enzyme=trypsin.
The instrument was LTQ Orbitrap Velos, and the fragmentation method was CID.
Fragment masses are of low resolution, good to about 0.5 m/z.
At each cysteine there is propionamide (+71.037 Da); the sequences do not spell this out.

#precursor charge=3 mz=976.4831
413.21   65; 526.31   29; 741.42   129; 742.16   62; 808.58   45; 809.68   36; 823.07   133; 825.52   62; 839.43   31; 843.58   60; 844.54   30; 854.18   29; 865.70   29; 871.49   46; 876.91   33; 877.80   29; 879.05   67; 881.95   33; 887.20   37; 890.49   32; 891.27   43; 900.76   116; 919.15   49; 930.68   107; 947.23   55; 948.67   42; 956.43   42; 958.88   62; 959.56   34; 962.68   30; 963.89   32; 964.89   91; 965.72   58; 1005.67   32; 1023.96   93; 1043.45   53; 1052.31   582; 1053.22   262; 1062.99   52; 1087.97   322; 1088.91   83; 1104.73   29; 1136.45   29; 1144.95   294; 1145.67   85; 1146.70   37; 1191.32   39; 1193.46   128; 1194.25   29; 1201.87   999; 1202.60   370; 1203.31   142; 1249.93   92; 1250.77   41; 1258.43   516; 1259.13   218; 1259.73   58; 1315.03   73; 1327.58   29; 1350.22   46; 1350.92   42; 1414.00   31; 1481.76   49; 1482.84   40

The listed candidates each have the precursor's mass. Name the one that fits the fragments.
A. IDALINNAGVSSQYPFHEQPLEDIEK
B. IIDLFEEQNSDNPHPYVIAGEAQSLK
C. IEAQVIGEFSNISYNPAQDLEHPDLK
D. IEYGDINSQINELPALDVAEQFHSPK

Best fit: A

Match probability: 0.99
Matched peaks: 1201.87 y(21)++; 1052.31 y(18)++; 1258.43 y(22)++; 1087.97 y(19)++; 1144.95 y(20)++; 823.07 y(13)++; 741.42 y(12)++; 900.76 y(24)+++; 930.68 y(15)++; 1023.96 y(17)++; 1249.93 y(22)-NH3++; 964.89 y(16)-H2O++; 413.21 b(4); 843.58 y(7); 1481.76 y(12); 1350.22 y(24)++; 1482.84 y(12) M+1; 887.20 y(14)++; 844.54 y(7) M+1; 526.31 b(5)